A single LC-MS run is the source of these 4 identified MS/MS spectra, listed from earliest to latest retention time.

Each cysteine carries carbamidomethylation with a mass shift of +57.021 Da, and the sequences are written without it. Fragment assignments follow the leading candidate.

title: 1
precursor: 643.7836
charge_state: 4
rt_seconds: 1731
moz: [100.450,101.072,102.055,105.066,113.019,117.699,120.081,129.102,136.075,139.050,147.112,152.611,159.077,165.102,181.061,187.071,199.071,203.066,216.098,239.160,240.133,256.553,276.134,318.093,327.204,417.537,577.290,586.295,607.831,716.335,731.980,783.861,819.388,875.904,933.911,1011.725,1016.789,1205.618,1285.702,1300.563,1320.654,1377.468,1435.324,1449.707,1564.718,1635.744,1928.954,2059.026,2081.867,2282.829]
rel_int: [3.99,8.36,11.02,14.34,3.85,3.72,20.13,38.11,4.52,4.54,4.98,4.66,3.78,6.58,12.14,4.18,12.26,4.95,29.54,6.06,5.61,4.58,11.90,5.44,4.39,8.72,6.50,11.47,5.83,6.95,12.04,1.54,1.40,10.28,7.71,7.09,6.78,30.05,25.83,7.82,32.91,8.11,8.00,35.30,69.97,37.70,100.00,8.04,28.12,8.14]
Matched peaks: 147.11 (y1 +K), 1205.62 (y11), 1320.65 (y12 +D), 1449.71 (y13 +E), 1564.72 (y14 +D), 1635.74 (y15 +A), 875.90 (y16(2+) +D), 2081.87 (y19 +ESD), 216.10 (b2 +SQ), 129.10 (y1-H2O), 716.34 (y13-H2O(2+)), 199.07 (b2-NH3), 159.08 (internal DA-CO), 187.07 (internal DA), 203.07 (internal SD), 276.13 (internal QF), 318.09 (internal SDD), 327.20 (internal PTK), 101.07 (imm. Q), 102.06 (imm. E), 120.08 (imm. F), 136.08 (imm. Y)
Possible sequences:
- SQFQESDDADEDYGRDSGPPTKK [90%]
Mods: none | Bonds covered: 9 of 22

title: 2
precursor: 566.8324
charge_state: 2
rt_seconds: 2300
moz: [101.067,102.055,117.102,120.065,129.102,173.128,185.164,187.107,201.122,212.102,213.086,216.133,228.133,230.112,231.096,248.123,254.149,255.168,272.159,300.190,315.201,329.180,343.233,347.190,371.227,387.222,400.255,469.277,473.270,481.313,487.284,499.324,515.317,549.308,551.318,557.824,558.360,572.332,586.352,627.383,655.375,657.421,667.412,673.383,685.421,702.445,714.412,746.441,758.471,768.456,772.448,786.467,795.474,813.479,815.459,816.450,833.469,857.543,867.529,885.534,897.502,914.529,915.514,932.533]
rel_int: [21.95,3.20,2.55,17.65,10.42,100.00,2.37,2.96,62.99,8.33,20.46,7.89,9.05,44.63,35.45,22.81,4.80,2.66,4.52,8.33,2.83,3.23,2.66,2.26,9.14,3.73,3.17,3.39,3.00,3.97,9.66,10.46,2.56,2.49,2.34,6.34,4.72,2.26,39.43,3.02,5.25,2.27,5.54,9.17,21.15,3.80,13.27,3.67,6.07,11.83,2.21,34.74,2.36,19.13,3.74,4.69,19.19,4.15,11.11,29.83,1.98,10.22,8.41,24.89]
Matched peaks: 120.07 (y1 +T), 248.12 (y2 +Q), 347.19 (y3 +V), 746.44 (y7), 833.47 (y8 +S), 932.53 (y9 +V), 201.12 (b2 +SL), 300.19 (b3 +V), 387.22 (b4 +S), 515.32 (b5 +K), 572.33 (b6 +G), 673.38 (b7 +T), 786.47 (b8 +L), 885.53 (b9 +V), 102.06 (y1-H2O), 230.11 (y2-H2O), 231.10 (y2-NH3), 329.18 (y3-H2O), 815.46 (y8-H2O), 816.45 (y8-NH3), 914.53 (y9-H2O), 915.51 (y9-NH3), 655.38 (b7-H2O), 768.46 (b8-H2O), 867.53 (b9-H2O), 173.13 (a2), 758.47 (a8), 857.54 (a9), 557.82 (precursor-H2O(2+)), 187.11 (internal VS), 216.13 (internal SK), 228.13 (internal VQ), 254.15 (internal GTL-H2O), 272.16 (internal GTL), 315.20 (internal VSK), 371.23 (internal GTLV), 400.26 (internal KGTL)
Possible sequences:
- SLVSKGTLVQT [99%]
Mods: none | Bonds covered: 9 of 10

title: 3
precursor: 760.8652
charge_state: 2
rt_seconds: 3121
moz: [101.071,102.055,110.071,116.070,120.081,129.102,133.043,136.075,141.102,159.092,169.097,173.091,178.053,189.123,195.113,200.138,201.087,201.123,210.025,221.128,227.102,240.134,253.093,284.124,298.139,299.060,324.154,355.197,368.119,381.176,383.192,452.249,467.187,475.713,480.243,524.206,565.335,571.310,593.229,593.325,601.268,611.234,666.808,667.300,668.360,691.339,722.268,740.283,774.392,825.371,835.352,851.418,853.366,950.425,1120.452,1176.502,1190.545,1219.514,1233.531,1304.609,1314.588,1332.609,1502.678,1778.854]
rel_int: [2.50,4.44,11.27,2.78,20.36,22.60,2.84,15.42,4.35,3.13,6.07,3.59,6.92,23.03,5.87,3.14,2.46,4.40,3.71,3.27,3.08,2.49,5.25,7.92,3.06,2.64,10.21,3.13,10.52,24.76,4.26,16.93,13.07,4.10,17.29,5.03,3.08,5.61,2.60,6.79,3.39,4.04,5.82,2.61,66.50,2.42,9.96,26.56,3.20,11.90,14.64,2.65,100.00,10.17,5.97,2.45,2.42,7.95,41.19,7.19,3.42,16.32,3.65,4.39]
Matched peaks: 189.12 (y2 +LG), 571.31 (y6), 668.36 (y7 +P), 253.09 (b2 +DH), 368.12 (b3 +D), 467.19 (b4 +V), 524.21 (b5 +G), 611.23 (b6 +S), 740.28 (b7 +E), 853.37 (b8 +L), 950.43 (b9 +P), 475.71 (b9(2+)), 1176.50 (b11 +PE), 1233.53 (b12 +G), 1332.61 (b13 +V), 666.81 (b13(2+)), 593.23 (b6-H2O), 722.27 (b7-H2O), 835.35 (b8-H2O), 1314.59 (b13-H2O), 825.37 (a8), 1304.61 (a13), 195.11 (internal PP), 227.10 (internal PE), 284.12 (internal PEG), 324.15 (internal PPE), 381.18 (internal PPEG), 383.19 (internal PEGV), 480.24 (internal PPEGV), 593.33 (internal PPEGVL), 102.06 (imm. E), 110.07 (imm. H)
Possible sequences:
- DHDVGSELPPEGVLG [99%]
Mods: none | Bonds covered: 11 of 14

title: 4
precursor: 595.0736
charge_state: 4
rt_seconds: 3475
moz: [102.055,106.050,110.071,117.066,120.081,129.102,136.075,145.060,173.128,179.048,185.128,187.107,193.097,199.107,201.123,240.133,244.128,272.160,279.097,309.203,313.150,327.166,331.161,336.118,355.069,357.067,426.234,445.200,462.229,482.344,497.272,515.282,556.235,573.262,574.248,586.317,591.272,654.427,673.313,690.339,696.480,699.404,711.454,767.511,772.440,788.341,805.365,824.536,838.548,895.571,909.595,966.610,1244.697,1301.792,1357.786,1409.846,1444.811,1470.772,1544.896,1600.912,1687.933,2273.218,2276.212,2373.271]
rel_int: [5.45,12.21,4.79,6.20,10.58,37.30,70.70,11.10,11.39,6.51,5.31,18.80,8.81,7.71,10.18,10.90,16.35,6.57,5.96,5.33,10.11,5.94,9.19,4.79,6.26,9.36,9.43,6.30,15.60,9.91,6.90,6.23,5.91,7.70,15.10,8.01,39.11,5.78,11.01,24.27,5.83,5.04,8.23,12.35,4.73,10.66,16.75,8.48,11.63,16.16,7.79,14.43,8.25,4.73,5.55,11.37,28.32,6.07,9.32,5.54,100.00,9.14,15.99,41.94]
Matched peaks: 106.05 (y1 +S), 462.23 (y4 +KNN), 591.27 (y5 +E), 690.34 (y6 +V), 805.37 (y7 +D), 145.06 (b2 +SG), 244.13 (b3 +V), 331.16 (b4 +S), 515.28 (b6 +LA), 586.32 (b7 +A), 699.40 (b8 +L), 1409.85 (b16), 1687.93 (b18 +YD), 445.20 (y4-NH3), 573.26 (y5-H2O), 574.25 (y5-NH3), 673.31 (y6-NH3), 788.34 (y7-NH3), 2273.22 (y23-NH3), 313.15 (b4-H2O), 426.23 (b5-H2O), 497.27 (b6-H2O), 117.07 (a2), 173.13 (internal SL-CO), 185.13 (internal LA), 187.11 (internal VS), 201.12 (internal SL), 272.16 (internal SLA), 279.10 (internal YD), 336.12 (internal GYD), 102.06 (imm. E), 136.08 (imm. Y)
Possible sequences:
- SGVSLAALKKALAAAGYDVEKNNS [99%]
Mods: none | Bonds covered: 12 of 23

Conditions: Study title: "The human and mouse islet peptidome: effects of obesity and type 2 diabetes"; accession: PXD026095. Species listed for the study: Homo sapiens and Mus musculus. The study characterises the peptidome of human and mouse pancreatic islets and how obesity and type 2 diabetes affect it, including how much GLP-1 islets make. Islets from high fat diet and chow-fed mice and from nondiabetic and type 2 diabetic donors were compared, together with sorted mouse alpha, beta and delta cells, mouse islet incubation supernatants and plasma from diabetic and control subjects. The peptides were not produced by a protease digestion step. The instrument was Q Exactive.